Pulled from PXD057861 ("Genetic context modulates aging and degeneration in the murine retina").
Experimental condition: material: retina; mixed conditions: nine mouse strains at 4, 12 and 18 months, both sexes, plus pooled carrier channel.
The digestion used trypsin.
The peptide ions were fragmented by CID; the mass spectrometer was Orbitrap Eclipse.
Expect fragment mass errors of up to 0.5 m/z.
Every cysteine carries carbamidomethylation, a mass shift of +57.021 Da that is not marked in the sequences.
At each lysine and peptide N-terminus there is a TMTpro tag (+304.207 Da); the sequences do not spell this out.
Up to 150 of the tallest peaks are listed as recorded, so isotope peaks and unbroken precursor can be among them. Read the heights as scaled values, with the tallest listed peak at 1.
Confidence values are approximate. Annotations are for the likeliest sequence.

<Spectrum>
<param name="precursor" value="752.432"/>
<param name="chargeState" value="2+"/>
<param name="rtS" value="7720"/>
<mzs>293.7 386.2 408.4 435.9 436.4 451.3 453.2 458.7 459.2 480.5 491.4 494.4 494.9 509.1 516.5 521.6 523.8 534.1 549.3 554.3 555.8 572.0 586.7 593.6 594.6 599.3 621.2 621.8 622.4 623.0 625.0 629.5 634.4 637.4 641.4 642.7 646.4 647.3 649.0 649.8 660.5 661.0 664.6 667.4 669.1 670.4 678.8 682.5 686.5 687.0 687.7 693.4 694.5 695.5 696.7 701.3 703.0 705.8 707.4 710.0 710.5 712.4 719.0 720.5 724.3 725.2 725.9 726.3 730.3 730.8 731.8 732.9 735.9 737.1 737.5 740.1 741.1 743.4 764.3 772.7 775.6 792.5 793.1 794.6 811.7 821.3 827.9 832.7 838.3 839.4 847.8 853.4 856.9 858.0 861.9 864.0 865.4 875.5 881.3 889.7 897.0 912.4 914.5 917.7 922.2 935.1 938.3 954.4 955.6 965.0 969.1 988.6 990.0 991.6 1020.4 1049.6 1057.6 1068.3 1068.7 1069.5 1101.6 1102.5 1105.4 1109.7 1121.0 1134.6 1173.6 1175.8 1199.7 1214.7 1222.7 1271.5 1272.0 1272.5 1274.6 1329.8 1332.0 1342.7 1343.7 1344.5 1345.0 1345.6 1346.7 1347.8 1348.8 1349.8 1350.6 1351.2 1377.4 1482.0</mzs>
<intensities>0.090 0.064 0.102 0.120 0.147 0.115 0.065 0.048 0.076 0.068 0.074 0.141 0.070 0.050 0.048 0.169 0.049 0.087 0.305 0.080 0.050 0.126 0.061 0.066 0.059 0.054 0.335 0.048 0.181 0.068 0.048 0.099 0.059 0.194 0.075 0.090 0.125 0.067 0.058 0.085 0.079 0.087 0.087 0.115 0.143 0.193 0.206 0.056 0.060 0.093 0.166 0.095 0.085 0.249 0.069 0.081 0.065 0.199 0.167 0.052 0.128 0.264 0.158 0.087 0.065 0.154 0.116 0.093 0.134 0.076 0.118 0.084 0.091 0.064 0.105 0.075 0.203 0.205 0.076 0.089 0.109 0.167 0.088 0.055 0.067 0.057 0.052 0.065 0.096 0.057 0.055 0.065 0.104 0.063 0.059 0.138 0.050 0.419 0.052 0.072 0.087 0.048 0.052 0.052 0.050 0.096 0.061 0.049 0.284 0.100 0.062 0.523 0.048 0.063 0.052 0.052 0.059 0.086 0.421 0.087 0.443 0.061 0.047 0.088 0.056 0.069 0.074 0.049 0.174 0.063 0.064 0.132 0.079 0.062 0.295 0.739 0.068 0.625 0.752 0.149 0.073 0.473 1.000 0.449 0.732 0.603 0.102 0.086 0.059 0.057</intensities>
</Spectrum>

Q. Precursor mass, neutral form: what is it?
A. M = (m/z − 1.00728) × 2 = 1502.849 Da.

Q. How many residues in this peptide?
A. Residues: 9.

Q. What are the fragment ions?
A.
y3-NH3	386.2
b1	436.4
b2	549.3
y5	629.5
b3	712.4
prec-H2O(2+)	743.4
y6	792.5
b4	875.5
y7	955.6
b5	988.6
y8	1068.7
b6	1101.6
b6 M+1	1102.5
b7	1214.7
b8	1329.8

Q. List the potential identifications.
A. MIYYLLLDR (prob. 0.99)

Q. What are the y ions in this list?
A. y5, y6, y7 and y8.